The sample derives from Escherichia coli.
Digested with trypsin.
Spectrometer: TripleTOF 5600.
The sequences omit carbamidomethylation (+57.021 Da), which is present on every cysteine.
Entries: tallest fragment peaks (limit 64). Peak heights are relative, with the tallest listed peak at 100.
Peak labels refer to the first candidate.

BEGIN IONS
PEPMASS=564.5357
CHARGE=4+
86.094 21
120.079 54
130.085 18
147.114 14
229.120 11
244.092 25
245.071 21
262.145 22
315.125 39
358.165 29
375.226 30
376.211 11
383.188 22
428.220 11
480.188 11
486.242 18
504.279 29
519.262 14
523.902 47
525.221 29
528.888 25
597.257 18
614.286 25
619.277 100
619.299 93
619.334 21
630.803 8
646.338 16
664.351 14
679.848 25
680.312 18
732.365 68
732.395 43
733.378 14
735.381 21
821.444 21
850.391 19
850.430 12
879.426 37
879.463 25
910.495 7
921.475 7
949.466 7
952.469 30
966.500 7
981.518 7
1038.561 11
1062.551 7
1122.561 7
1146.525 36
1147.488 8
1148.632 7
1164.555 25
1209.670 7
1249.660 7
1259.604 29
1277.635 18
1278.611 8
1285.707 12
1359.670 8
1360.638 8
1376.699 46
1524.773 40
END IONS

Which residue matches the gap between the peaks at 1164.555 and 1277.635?
For a gap of 113.080, the match is leucine or isoleucine (L/I), with residue mass 113.084.

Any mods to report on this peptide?
No modifications to list.

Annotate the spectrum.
{"147.114": "y1 +K", "262.145": "y2 +D", "375.226": "y3 +I", "504.279": "y4 +E", "619.299": "y5 +D", "732.365": "y6 +I", "879.463": "y7 +F", "1148.632": "y10 +GIV", "1285.707": "y11 +H", "821.444": "y14(2+) +VEQ", "244.092": "b2 +QD", "315.125": "b3 +A", "428.220": "b4 +I", "614.286": "b6 +DA", "1164.555": "b11", "1277.635": "b12 +I", "1376.699": "b13 +V", "130.085": "y1-NH3", "1524.773": "y13-H2O", "525.221": "b5-H2O", "597.257": "b6-NH3", "1146.525": "b11-H2O", "1147.488": "b11-NH3", "1259.604": "b12-H2O", "630.803": "b12-NH3(2+)", "1359.670": "b13-NH3", "679.848": "b13-H2O(2+)", "229.120": "int ID", "358.165": "int IDE", "86.094": "imm. L/I", "120.079": "imm. F"}

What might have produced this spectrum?
QDAIDAVEQHGIVFIDEIDK
Confidence: secure, 99%
Also possible: n/a

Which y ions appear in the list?
y1, y2, y3, y4, y5, y6, y7, y10, y11 and y14.

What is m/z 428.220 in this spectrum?
At m/z 428.220 the ion is b4, which denotes the first 4 residues (QDAI), charge 1+.

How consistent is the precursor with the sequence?
The error is +0.9 ppm, given a calculated m/z of 564.5352.